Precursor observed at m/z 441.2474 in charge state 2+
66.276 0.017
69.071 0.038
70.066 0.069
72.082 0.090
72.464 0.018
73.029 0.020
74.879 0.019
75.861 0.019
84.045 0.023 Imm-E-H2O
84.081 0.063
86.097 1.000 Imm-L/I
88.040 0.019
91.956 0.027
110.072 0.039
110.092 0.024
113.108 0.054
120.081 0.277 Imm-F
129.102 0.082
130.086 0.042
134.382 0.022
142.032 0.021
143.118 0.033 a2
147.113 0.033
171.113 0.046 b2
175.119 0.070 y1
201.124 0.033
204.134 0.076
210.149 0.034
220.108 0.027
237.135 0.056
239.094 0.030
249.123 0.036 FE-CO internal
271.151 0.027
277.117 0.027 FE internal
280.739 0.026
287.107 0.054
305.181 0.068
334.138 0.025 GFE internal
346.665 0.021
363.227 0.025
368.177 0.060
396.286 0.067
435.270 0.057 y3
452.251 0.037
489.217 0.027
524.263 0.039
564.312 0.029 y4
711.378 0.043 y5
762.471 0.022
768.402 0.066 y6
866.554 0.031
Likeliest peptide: IGFEFLR [likely] / LGFEFLR [unlikely]
The sequence fits with Ile and with Leu.
Neutral mass: 880.480 Da

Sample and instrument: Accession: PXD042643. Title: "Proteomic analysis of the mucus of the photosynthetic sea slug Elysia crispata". The sample originates from Elysia crispata. Cleavage enzyme: trypsin. The fragmentation method was HCD, and the measurements were made on Q Exactive.